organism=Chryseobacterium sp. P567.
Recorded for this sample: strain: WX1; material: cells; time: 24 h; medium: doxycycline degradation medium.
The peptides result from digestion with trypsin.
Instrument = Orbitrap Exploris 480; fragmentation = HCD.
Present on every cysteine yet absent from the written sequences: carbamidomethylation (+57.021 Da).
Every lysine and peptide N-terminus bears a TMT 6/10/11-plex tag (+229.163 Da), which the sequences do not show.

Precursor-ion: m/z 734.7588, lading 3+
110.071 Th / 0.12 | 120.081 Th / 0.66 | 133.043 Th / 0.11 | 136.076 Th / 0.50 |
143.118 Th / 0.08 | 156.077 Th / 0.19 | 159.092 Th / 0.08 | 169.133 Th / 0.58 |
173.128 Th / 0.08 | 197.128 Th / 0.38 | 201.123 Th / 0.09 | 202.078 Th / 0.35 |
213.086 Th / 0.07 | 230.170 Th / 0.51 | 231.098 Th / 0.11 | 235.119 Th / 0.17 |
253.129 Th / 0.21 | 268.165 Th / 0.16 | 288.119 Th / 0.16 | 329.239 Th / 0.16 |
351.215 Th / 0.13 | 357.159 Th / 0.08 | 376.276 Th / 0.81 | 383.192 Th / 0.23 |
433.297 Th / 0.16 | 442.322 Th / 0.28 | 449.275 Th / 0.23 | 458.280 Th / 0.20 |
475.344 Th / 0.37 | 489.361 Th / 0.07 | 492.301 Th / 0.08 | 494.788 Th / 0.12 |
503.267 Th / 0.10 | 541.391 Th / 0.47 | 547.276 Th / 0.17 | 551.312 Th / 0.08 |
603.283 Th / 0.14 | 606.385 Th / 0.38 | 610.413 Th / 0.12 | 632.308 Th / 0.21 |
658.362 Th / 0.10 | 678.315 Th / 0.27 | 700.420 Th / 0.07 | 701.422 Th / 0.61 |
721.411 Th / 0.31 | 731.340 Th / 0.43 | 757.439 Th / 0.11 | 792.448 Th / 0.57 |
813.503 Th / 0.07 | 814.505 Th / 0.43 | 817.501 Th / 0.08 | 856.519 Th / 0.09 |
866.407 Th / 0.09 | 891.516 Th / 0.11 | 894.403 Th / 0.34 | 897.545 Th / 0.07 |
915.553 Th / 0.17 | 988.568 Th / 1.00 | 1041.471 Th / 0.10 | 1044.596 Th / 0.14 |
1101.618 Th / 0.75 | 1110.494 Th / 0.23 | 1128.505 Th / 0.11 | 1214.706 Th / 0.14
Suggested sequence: VIVCITEGIPVADMVK (99%)
Mods: only the fixed ones
Formula: C93[13C]8H174N20[15N]2O27S2
Theoretical neutral mass: 2201.2569 Da
Backbone bonds with an ion: 15 of 15
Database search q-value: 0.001
Precursor neutral mass: 2201.255 Da
Fragment ions: 133.04 imm. C(cam) | 169.13 internal-PV-CO | 197.13 internal-PV | 213.09 internal-TE-H2O | 230.17 whole tag | 231.10 internal-TE | 268.17 internal-GIP | 288.12 internal-TEG | 329.24 b1 | 376.28 y1 | 383.19 internal-PVAD | 442.32 b2 | 475.34 y2 | 494.79 y7++ | 541.39 b3 | 606.39 y3 | 701.42 b4 | 721.41 y4 | 792.45 y5 | 814.51 b5 | 891.52 y6 | 897.55 b6-H2O | 915.55 b6 | 988.57 y7 | 1044.60 b7 | 1101.62 b8 | 1214.71 b9